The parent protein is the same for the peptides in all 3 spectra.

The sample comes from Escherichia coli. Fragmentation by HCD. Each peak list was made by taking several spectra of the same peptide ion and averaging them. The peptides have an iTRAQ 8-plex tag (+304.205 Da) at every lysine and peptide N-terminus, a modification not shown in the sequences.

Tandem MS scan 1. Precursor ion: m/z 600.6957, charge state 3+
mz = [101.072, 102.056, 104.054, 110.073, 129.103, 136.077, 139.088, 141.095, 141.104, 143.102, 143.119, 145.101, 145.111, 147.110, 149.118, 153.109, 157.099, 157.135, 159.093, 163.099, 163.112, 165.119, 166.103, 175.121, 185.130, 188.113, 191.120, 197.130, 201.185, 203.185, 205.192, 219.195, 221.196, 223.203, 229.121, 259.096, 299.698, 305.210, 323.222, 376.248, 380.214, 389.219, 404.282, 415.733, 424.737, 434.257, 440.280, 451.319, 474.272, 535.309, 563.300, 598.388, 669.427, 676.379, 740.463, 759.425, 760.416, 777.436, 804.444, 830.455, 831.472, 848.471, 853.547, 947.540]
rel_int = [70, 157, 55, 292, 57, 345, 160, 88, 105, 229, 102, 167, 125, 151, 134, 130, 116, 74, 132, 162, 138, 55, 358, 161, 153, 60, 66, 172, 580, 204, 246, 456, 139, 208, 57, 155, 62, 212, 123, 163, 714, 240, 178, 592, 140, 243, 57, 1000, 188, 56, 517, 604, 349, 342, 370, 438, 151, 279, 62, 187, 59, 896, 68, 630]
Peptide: EEITAVLAAFK
P(correct): 0.99
Also possible: none in contention
Assignments: 102.06 -> imm E; 157.14 -> int LA-CO; 185.13 -> int LA; 299.70 -> y(2)++; 305.21 -> whole tag; 434.26 -> b(1); 451.32 -> y(1); 535.31 -> a(2); 563.30 -> b(2); 598.39 -> y(2); 669.43 -> y(3); 676.38 -> b(3); 740.46 -> y(4); 759.43 -> b(4)-H2O; 760.42 -> b(4)-H2O iso1; 777.44 -> b(4); 830.46 -> b(5)-H2O; 831.47 -> b(5)-H2O iso1; 848.47 -> b(5); 853.55 -> y(5); 947.54 -> b(6)

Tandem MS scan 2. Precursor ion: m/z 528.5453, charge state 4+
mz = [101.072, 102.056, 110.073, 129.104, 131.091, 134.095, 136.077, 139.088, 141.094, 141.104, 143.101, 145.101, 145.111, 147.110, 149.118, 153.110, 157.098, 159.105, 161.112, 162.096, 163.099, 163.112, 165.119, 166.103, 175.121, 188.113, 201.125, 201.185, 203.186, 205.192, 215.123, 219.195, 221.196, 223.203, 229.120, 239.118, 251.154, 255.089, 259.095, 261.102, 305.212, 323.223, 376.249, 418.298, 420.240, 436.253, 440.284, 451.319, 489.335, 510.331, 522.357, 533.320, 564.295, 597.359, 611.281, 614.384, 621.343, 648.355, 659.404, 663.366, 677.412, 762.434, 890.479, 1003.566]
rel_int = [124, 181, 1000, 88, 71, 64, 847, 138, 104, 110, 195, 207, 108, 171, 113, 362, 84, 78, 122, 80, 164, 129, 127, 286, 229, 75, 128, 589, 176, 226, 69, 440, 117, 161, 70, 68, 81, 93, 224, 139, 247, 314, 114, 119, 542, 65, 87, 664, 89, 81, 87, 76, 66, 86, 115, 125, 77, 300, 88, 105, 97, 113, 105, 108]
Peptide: DIDIELHTAGQYK
P(correct): 0.99
Also possible: none in contention
Assignments: 101.07 -> imm Q; 102.06 -> imm E; 110.07 -> imm H; 136.08 -> imm Y; 305.21 -> whole tag; 420.24 -> b(1); 451.32 -> y(1); 533.32 -> b(2); 597.36 -> y(2)-NH3; 614.38 -> y(2); 621.34 -> b(8)++; 648.36 -> b(3); 890.48 -> b(5); 1003.57 -> b(6)

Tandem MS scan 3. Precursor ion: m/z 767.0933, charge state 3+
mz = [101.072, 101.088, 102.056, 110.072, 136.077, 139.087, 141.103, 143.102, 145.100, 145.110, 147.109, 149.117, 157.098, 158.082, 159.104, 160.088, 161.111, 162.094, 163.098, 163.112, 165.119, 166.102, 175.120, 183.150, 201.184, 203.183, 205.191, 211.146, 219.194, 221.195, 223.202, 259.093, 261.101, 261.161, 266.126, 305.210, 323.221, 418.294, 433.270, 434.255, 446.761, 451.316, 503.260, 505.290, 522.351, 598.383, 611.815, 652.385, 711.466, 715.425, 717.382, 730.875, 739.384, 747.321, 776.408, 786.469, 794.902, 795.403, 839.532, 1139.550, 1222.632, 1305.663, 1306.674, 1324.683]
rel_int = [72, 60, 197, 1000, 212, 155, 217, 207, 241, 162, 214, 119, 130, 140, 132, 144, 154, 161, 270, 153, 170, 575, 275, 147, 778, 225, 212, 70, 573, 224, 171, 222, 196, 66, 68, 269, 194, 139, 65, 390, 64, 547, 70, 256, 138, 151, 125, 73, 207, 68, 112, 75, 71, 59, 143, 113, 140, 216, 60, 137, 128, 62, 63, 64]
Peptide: FREELNETHQLFK
P(correct): 0.99
Also possible: none in contention
Assignments: 101.07 -> imm Q; 102.06 -> imm E; 110.07 -> imm H; 305.21 -> whole tag; 451.32 -> y(1); 598.38 -> y(2); 611.82 -> b(7)++; 711.47 -> y(3); 730.88 -> b(9)++; 794.90 -> b(10)++; 795.40 -> b(10)++ iso1; 839.53 -> y(4); 1222.63 -> b(7); 1305.66 -> b(8)-H2O; 1306.67 -> b(8)-H2O iso1

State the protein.
Probable protease SohB (sohB, P0AG14).

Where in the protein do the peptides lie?
EEITAVLAAFK (122-132), DIDIELHTAGQYK (218-230), FREELNETHQLFK (247-259).

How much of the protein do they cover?
11% (37 of 349 residues).